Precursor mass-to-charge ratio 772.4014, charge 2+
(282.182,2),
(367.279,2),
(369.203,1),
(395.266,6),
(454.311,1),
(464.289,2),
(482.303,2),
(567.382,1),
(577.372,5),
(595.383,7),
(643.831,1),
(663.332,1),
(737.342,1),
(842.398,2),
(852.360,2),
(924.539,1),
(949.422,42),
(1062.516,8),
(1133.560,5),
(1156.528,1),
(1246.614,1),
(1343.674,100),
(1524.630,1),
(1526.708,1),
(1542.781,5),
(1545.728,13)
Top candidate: SIPLALPDDSTTASR
P(correct): 99%
Not ruled out: -
PTMs: none | Elemental formula: C65H110N18O25 | Calculated mass: 1542.7890 Da | Precursor mass error: -0.5 ppm | Explained intensity: 86% | Termini: one end was not made by the enzyme
Assignments: 282.182 [internal-PLA], 395.266 [internal-IPLA], 464.289 [b5-H2O], 482.303 [b5], 567.382 [a6], 577.372 [b6-H2O], 595.383 [b6], 663.332 [y13-H2O++], 737.342 [y7], 852.360 [y8], 949.422 [y9], 1062.516 [y10], 1133.560 [y11], 1246.614 [y12], 1343.674 [y13]

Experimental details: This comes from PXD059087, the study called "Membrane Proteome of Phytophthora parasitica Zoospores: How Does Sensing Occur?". This sample is of Phytophthora nicotianae origin. Experimental condition: material: zoospore cell body membrane fraction; time: zoospore stage; medium: V8 liquid medium, then 2% water agar for 7 days, zoospores released in water; extract: membrane-enriched (Mem-PER), SDS-PAGE gel band in-gel tryptic digest. The enzyme used for digestion was trypsin. Spectra were acquired on timsTOF Pro.